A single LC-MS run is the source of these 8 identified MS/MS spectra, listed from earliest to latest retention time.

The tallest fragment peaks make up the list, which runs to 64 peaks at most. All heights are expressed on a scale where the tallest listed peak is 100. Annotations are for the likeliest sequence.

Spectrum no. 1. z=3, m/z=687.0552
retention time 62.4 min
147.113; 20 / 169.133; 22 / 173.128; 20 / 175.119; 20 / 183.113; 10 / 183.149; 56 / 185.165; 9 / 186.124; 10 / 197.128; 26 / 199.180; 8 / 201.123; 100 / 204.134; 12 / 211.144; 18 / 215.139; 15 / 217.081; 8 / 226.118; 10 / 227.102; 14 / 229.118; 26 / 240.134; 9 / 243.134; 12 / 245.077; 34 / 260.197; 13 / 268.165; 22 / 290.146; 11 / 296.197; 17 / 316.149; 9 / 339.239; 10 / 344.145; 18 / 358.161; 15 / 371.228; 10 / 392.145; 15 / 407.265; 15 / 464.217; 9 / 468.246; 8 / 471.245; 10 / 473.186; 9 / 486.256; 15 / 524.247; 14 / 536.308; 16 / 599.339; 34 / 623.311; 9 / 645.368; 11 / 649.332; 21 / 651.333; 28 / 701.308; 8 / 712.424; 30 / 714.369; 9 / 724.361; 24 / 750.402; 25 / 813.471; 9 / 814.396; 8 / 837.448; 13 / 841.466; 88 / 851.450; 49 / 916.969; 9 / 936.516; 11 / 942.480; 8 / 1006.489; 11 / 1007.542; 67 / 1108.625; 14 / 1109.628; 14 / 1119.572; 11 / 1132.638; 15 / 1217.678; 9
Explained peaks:
y1	147.113
y2	260.197
y3	407.265
y3²⁺	204.134
y4	536.308
y5	651.333
y6	750.402
y7	851.450
y9	1007.542
y11	1217.678
b3	371.228
b4	486.256
b5	599.339
b6	712.424
b7	841.466
b10	1108.625
b4-H2O	468.246
a7	813.471
PIG internal	268.165
TVD internal	316.149
VDE internal	344.145
LED internal	358.161
DEF internal	392.145
LEDI internal	471.245
b10 iso1	1109.628
Rank 1: KLEDILEPIGVTVDEFIK with an M+1 precursor
Match probability: 0.99
Bonds covered: 14 of 17; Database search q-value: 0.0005

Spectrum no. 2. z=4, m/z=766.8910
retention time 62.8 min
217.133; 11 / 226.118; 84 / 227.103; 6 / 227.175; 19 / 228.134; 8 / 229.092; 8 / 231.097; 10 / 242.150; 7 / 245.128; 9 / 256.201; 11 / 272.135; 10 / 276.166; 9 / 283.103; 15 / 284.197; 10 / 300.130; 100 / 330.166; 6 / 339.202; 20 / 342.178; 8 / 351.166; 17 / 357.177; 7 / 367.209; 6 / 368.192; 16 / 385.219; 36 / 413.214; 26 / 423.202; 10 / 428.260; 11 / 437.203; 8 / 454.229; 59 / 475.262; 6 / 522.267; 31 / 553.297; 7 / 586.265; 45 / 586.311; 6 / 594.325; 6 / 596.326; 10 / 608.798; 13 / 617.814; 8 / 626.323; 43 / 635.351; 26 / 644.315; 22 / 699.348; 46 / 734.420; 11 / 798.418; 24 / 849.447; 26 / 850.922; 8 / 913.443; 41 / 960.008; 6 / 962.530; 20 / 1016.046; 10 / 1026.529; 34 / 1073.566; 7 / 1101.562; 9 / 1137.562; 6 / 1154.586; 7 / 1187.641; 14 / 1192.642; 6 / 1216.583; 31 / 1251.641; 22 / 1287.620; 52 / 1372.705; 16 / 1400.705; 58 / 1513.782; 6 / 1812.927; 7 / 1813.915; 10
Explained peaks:
y2	276.166
y3	423.202
y4	586.265
y5	699.348
y6	798.418
y7	913.443
y8	1026.529
y9	1154.586
y10	1251.641
y10²⁺	626.323
b3	300.130
b4	413.214
b16	1812.927
y4-CH4SO	522.267
y5-CH4SO	635.351
y6-CH4SO	734.420
y7-CH4SO	849.447
y8-CH4SO	962.530
y9-NH3	1137.562
y10-CH4SO	1187.641
y10-CH4SO²⁺	594.325
y10-NH3²⁺	617.814
b3-NH3	283.103
a3	272.135
a4	385.219
TEV internal	330.166
IPQ internal	339.202
NNI internal	342.178
QLD internal	357.177
PQLD internal	454.229
PQLDV internal	553.297
b16 iso1	1813.915
Rank 1: ANNIPFTEVERLEDAIPQLDVLYM[Oxidation]TR with an M+1 precursor
Match probability: 0.90
Bonds covered: 11 of 25; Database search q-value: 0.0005; From protein: Aspartate carbamoyltransferase (pyrB, A0AAQ2UB41)

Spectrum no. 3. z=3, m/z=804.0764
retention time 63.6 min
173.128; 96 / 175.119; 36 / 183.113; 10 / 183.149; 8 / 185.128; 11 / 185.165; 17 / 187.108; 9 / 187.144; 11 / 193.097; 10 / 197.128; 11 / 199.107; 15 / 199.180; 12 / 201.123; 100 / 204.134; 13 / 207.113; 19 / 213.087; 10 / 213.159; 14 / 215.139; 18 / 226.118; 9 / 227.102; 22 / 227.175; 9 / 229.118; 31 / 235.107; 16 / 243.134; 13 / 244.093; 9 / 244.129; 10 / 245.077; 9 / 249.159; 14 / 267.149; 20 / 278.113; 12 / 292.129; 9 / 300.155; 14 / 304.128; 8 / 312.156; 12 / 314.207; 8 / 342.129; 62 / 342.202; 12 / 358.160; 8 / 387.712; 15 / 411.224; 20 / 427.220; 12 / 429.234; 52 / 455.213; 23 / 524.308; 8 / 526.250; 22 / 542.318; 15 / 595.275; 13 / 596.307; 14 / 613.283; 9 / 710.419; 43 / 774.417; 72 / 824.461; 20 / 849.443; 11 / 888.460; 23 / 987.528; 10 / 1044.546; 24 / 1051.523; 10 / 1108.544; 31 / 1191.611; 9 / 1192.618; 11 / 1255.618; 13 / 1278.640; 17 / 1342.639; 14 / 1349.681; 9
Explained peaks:
y1	175.119
y6	774.417
y6²⁺	387.712
y7	888.460
y8	1051.523
y9	1108.544
y10	1255.618
y11	1342.639
b2	201.123
b3	314.207
b4	429.234
b5	542.318
y6-CH4SO	710.419
y7-CH4SO	824.461
y8-CH4SO	987.528
y9-CH4SO	1044.546
y10-CH4SO	1191.611
y11-CH4SO	1278.640
y12-CH4SO	1349.681
b2-H2O	183.113
b4-H2O	411.224
b5-H2O	524.308
a2	173.128
LA internal	185.128
VI-CO internal	185.165
PE-CO internal	199.107
II-CO internal	199.180
SF-CO internal	207.113
VI internal	213.159
PE internal	227.102
II internal	227.175
ID internal	229.118
SF internal	235.107
ED internal	245.077
YN internal	278.113
SFG internal	292.129
DLA internal	300.155
PED internal	342.129
IDI internal	342.202
EDL internal	358.160
DIPE internal	455.213
PEDLA internal	526.250
PEDLAS internal	613.283
y10-CH4SO iso1	1192.618
Rank 1: TVIDIPEDLASFGYNPEM[Oxidation]IIR with an M+1 precursor
Match probability: 0.99
Bonds covered: 11 of 20; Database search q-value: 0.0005

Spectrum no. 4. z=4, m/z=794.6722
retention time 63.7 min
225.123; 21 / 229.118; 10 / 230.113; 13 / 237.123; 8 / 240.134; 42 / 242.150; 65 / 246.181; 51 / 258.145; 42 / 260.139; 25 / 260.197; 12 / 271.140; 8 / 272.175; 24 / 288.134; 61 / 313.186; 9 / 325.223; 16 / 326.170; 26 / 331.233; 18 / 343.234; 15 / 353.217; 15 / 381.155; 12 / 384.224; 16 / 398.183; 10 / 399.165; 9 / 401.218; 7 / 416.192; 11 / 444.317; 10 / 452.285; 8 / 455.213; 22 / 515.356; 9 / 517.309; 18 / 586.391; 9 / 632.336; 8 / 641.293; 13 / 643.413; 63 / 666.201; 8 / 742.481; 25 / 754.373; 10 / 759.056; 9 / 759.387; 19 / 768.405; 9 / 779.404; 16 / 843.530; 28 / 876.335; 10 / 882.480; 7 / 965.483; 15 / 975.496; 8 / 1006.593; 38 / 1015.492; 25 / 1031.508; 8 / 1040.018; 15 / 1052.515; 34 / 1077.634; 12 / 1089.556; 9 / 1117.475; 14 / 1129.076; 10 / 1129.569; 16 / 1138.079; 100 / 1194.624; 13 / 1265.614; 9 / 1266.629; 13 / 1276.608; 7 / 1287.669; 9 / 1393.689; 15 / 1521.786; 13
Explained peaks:
y2	246.181
y4	517.309
y5	632.336
y6	779.404
y7	965.483
y8	1052.515
y11	1393.689
y12	1521.786
y15²⁺	975.496
y16²⁺	1040.018
y17²⁺	1089.556
y18²⁺	1138.079
y18³⁺	759.056
y19²⁺	1194.624
y20²⁺	1287.669
b3	258.145
y16-NH3²⁺	1031.508
y18-H2O²⁺	1129.076
y18-NH3²⁺	1129.569
b3-H2O	240.134
b4-H2O	353.217
b7-H2O	768.405
PVE internal	326.170
QTW-H2O internal	398.183
TWI internal	401.218
QTW internal	416.192
PVEE internal	455.213
PVEEW internal	641.293
PVEEWL internal	754.373
y18³⁺ iso1	759.387
Rank 1: IGSIQTWIPVEEWLKQNVSWFDRDVK with an M+2 precursor
Match probability: 0.99
Bonds covered: 15 of 25; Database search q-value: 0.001

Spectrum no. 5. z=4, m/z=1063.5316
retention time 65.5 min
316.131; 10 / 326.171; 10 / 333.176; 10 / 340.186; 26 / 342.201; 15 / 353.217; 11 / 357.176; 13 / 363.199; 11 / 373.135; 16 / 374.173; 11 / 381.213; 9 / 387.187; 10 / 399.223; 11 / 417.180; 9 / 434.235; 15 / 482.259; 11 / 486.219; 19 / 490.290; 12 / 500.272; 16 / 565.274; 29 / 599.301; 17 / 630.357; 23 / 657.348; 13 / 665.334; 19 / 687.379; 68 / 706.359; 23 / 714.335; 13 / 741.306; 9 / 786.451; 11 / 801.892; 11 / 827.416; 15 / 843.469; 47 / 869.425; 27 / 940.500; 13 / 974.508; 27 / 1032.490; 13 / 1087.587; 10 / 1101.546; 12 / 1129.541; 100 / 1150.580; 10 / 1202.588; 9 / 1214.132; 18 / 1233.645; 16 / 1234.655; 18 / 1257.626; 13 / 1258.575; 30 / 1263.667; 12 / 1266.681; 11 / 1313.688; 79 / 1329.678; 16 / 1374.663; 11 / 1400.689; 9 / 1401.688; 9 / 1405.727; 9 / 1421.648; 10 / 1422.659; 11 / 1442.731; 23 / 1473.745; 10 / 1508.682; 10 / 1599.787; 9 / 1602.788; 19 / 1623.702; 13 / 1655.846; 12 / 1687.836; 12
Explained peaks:
y4	490.290
y6	706.359
y7	869.425
y8	1032.490
y9	1129.541
y9²⁺	565.274
y10	1258.575
y11	1421.648
y12	1508.682
y13	1623.702
b3	342.201
b5	599.301
b8	940.500
b21²⁺	1214.132
b22²⁺	1263.667
b25-NH3²⁺	1405.727
EIP internal	340.186
IDQ internal	357.176
DQE internal	373.135
IDQE internal	486.219
PYYSET internal	741.306
y11 iso1	1422.659
Rank 1: IIDQEIVEIPHTIRDYLSSFGVVDSYEPYYSETLEK with an M+3 precursor
Match probability: 0.90
Bonds covered: 14 of 35; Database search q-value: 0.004; From protein: YARHG domain-containing protein (RIL182_04135, C7GCM8)

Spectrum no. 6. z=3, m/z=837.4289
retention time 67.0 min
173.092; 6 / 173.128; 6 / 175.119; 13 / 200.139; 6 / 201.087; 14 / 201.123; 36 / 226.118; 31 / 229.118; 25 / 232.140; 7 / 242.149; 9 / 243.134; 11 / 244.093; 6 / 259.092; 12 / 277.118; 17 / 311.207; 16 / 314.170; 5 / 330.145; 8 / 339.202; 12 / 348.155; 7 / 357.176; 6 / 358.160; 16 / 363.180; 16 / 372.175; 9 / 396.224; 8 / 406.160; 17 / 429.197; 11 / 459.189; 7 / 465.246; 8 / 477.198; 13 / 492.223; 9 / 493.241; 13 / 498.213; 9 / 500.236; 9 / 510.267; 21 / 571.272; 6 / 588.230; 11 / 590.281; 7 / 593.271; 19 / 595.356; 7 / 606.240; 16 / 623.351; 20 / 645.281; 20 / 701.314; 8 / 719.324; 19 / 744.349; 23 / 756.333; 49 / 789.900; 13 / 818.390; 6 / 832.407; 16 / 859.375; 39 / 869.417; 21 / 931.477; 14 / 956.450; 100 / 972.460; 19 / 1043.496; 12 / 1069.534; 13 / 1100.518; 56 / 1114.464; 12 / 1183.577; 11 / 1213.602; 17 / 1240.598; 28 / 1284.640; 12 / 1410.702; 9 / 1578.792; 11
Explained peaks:
y1	175.119
y2	232.140
y3	363.180
y4	492.223
y5	593.271
y6	756.333
y7	869.417
y8	956.450
y9	1069.534
y10	1183.577
y11	1240.598
y13	1410.702
y15	1578.792
y15²⁺	789.900
b2	201.087
b3	348.155
b4	477.198
b5	606.240
b6	719.324
b7	832.407
b8	931.477
b3-H2O	330.145
b4-H2O	459.189
b5-H2O	588.230
b6-H2O	701.314
a2	173.092
IS-CO internal	173.128
IS internal	201.123
PAG internal	226.118
AGL internal	242.149
EI internal	243.134
EE internal	259.092
FE internal	277.118
PAGL internal	339.202
EEI internal	372.175
PAGLG internal	396.224
FEE internal	406.160
PAGLGN internal	510.267
Rank 1: EAFEEILVPAGLGNISIYTEMGR with an M+1 precursor
Match probability: 0.99
Bonds covered: 19 of 22; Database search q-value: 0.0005

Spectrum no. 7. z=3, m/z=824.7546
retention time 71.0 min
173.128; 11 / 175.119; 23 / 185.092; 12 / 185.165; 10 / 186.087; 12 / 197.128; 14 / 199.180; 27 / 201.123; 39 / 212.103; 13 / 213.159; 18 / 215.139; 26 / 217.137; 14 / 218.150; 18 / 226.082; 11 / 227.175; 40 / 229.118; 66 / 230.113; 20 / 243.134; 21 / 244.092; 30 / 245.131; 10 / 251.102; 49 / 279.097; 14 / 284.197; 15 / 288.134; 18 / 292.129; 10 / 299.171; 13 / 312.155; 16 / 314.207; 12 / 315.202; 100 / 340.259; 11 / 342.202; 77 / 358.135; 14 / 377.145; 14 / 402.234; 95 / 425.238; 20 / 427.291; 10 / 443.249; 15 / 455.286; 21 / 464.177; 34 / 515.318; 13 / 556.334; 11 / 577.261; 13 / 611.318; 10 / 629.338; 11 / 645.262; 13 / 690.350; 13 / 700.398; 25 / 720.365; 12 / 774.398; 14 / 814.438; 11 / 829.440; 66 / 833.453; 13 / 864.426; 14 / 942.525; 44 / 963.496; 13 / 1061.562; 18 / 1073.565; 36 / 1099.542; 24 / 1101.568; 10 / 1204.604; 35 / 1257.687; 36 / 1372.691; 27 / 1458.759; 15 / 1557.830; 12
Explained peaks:
y2	218.150
y3	315.202
y4	402.234
y5	515.318
y7	700.398
y8	829.440
y9	942.525
y10	1073.565
y11	1204.604
y13	1372.691
b2	229.118
b3	342.202
b4	455.286
b5	556.334
b9	1099.542
a2	201.123
a3	314.207
a4	427.291
SP internal	185.092
NA internal	186.087
IT-H2O internal	197.128
II-CO internal	199.180
NP internal	212.103
IT internal	215.139
MI-CO internal	217.137
NE-H2O internal	226.082
II internal	227.175
IE internal	243.134
NE internal	244.092
MI internal	245.131
TW internal	288.134
NAL internal	299.171
NEN internal	358.135
DIIT internal	443.249
Rank 1: IDIITWNENPAMMIENALSPAK with an M+1 precursor
Match probability: 0.99
Bonds covered: 14 of 21; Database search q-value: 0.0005; From protein: Transcription termination/antitermination protein NusA (nusA, C7GDL0)

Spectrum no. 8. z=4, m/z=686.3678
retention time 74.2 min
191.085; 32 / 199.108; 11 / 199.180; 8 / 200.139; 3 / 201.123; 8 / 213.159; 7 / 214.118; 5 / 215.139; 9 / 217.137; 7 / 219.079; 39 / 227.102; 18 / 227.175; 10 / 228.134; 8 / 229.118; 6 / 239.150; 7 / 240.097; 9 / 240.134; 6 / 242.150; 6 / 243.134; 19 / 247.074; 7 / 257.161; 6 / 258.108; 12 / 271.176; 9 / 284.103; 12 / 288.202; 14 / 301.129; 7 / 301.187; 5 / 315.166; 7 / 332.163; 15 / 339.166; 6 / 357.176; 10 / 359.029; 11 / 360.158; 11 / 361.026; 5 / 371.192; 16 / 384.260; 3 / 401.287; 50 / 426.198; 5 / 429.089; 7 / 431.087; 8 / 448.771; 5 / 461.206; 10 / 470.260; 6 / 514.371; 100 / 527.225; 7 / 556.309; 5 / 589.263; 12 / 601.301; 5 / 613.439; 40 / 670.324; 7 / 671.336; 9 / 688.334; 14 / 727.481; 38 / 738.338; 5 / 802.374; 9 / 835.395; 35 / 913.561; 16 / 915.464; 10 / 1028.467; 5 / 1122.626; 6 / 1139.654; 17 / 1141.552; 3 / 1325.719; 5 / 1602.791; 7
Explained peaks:
y2	288.202
y3	401.287
y4	514.371
y5	613.439
y6	727.481
y7	913.561
y9	1139.654
y11	1325.719
b2	219.079
b3	332.163
b4	461.206
b5	589.263
b6	688.334
b14	1602.791
y2-NH3	271.176
y3-NH3	384.260
y7-NH3²⁺	448.771
y9-NH3	1122.626
b6-H2O	670.324
a2	191.085
PE-CO internal	199.108
IL-CO internal	199.180
KA internal	200.139
DI-CO internal	201.123
VL internal	213.159
NV internal	214.118
LE-CO internal	215.139
PE internal	227.102
IL internal	227.175
QV internal	228.134
DI internal	229.118
EQ-H2O internal	240.097
IQ internal	242.150
LE internal	243.134
MD internal	247.074
QK internal	257.161
EQ internal	258.108
WN internal	301.129
KAD internal	315.166
EQV-H2O internal	339.166
EQV internal	357.176
LMD internal	360.158
LEQ internal	371.192
LEQV internal	470.260
PEWN internal	527.225
Rank 1: SMLEQVLMDIQKADPEWNVILLR with an M+1 precursor
Match probability: 0.99
Bonds covered: 13 of 22; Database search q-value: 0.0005

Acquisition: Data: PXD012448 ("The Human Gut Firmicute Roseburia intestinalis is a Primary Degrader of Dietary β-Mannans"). The origin of the sample is Roseburia intestinalis L1-82. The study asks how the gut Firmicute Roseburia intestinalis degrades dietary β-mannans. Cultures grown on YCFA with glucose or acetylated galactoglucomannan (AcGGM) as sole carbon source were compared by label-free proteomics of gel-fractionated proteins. The sample: strain: L1-82; genome: PRJNA30005; medium: YCFA with 0.5% glucose; time: mid-exponential phase. Protein digestion was performed with trypsin. Acquisition: HCD on Q Exactive.